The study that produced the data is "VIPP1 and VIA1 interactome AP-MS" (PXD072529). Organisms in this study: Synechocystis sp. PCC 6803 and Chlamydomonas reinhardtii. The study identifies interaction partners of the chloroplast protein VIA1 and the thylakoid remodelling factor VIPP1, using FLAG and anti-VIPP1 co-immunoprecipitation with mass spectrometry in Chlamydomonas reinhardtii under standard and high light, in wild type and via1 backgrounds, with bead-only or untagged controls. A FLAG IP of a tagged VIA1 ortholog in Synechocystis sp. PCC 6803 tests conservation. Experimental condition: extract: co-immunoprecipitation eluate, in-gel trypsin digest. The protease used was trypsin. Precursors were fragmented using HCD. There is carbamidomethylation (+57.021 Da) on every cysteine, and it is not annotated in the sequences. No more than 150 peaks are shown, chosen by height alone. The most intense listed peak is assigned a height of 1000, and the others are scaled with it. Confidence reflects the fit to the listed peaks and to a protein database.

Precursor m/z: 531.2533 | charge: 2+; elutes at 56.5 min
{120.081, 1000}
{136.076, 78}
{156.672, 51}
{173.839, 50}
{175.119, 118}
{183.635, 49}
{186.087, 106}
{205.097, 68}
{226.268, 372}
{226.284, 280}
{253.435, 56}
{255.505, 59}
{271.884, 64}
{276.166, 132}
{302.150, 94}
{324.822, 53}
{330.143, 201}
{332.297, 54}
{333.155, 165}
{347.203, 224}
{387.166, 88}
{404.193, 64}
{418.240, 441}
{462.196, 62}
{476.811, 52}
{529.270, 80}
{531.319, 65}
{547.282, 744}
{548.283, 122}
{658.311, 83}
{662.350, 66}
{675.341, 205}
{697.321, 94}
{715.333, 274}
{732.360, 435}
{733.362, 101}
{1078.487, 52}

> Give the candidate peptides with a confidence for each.
(-17.03)-QAFGQEAATR [near certain]

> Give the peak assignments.
- y1, 175.119
- y2, 276.166
- y3, 347.203
- y4, 418.240
- y5, 547.282
- y6, 675.341
- y7, 732.360
- b3, 330.143
- b4, 387.166
- y5-H2O, 529.270
- y6-NH3, 658.311
- y7-NH3, 715.333
- a3, 302.150
- GQ internal, 186.087
- FG internal, 205.097
- FGQ internal, 333.155
- AFGQ internal, 404.193
- FGQE internal, 462.196
- imm F, 120.081
- y5 iso1, 548.283
- y7 iso1, 733.362

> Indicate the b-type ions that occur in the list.
b3 and b4.

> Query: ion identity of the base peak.
The ion imm F gives the peak at m/z 120.081; it corresponds to the immonium ion of phenylalanine.